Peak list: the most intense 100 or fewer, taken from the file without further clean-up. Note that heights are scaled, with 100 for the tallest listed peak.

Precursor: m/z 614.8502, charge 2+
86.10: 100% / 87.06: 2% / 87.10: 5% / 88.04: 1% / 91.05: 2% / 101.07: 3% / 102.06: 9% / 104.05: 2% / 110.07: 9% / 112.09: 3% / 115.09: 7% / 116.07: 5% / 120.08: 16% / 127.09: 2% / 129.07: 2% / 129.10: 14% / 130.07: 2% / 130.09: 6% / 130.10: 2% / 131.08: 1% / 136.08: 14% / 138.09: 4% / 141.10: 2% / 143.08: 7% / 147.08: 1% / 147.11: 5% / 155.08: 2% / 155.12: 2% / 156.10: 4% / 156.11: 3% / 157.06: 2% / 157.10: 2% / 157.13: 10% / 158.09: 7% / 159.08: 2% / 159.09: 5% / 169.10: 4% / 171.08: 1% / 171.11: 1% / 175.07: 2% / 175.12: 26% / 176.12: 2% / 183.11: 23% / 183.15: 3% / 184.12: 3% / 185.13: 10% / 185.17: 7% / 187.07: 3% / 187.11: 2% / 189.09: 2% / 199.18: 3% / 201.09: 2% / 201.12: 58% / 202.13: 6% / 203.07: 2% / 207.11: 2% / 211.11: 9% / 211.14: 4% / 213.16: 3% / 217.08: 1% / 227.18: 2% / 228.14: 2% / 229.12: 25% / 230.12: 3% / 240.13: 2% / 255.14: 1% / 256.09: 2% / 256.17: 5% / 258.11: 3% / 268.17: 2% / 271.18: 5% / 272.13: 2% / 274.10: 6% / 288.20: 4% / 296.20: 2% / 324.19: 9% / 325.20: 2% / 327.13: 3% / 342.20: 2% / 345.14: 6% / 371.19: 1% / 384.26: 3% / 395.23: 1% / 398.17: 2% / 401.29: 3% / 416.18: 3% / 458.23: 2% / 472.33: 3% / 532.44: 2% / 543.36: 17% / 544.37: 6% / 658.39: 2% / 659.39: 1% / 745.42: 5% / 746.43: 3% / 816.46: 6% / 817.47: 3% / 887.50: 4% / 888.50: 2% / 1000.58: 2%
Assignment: EVLAASDAALLR
Match confidence: very high
Molecular formula: C53H93N15O18 | Monoisotopic mass: 1227.6823 Da | Share of listed intensity explained: 69% | Bond coverage: 10 of 11 | From protein: Polycystin-1 (PKD1, P98161) | Order taken from the database: E1-V2
Peak identities: y1 = 175.12; y2 = 288.20; y3 = 401.29; y4 = 472.33; y5 = 543.36; y6 = 658.39; y7 = 745.42; y8 = 816.46; y9 = 887.50; y10 = 1000.58; b2 = 229.12; b3 = 342.20; y1-17 = 158.09; y2-17 = 271.18; y3-17 = 384.26; b2-18 = 211.11; b3-18 = 324.19; b4-18 = 395.23; a1 = 102.06; a2 = 201.12; int. AA-28 = 115.09; int. AS-28 = 131.08; int. AA = 143.08; int. LA-28 = 157.13; int. AS = 159.08; int. SD-28 = 175.07; int. LA = 185.13; int. VL-28 = 185.17; int. DA = 187.07; int. LL-28 = 199.18; int. SD = 203.07; int. VL = 213.16; int. LL = 227.18; int. ASD-18 = 256.09; int. LAA = 256.17; int. DAA = 258.11; int. ASD = 274.10; int. AASD = 345.14; int. DAAL = 371.19; imm(L/I) = 86.10; imm(D) = 88.04; imm(R-17) = 112.09; imm(L/I) M+1 = 87.10; y1 M+1 = 176.12; a2 M+1 = 202.13; b2 M+1 = 230.12; b3-18 M+1 = 325.20; y5 M+1 = 544.37; y7 M+1 = 746.43; y8 M+1 = 817.47; y9 M+1 = 888.50

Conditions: Species: Homo sapiens. Protease used: trypsin. The technique used to fragment the peptides was HCD.